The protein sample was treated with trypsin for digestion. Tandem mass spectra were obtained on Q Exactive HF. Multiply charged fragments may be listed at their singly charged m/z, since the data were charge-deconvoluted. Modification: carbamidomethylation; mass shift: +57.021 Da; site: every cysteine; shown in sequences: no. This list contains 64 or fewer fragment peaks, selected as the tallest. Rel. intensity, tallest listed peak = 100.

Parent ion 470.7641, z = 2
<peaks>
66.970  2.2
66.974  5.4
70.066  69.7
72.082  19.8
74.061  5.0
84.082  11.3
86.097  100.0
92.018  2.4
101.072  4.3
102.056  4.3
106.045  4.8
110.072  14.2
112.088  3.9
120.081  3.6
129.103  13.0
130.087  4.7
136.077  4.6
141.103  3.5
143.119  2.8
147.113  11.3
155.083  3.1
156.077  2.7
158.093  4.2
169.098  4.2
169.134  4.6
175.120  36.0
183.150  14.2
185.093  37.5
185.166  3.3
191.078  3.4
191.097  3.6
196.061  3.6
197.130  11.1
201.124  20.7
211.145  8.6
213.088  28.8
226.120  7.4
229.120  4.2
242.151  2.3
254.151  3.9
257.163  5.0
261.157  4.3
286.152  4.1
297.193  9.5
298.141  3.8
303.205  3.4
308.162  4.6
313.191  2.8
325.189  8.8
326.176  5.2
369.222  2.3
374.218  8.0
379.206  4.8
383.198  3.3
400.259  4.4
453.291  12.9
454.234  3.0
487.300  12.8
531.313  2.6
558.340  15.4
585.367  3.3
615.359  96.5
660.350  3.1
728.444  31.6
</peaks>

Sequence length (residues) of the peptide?
The peptide has 9 residues.

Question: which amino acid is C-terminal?
It is arginine (R).

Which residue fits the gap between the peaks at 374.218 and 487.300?
Peak-to-peak difference 113.082; matches leucine or isoleucine (L/I), residue mass 113.084.

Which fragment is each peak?
ion	m/z
y1 +R	175.120
y3 +AQ	374.218
y4 +L	487.300
y5 +A	558.340
y6 +G	615.359
y7 +L	728.444
b2 +DP	213.088
b3 +L	326.176
b4 +G	383.198
b5 +A	454.234
y1-NH3	158.093
y2-NH3	286.152
b3-H2O	308.162
a2	185.093
internal-PL-CO	183.150
internal-PL	211.145
internal-LGA	242.151
internal-LAQ	313.191
immonium P	70.066
immonium L/I	86.097
immonium Q	101.072
immonium R-NH3	112.088

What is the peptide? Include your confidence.
DPLGALAQR
Confidence: 0.99
Alternative assignments: none

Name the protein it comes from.
Glucose-6-phosphate dehydrogenase subunit (SRIMR7_31465, A0ABY3Z8Q1), residues 138 to 146.

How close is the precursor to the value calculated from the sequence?
The calculated value is m/z 470.7642, and the resulting error is -0.1 ppm.

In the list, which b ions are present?
b2, b3, b4 and b5.

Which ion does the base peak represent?
mz=86.097; ion=immonium L/I; description=the immonium ion of leucine or isoleucine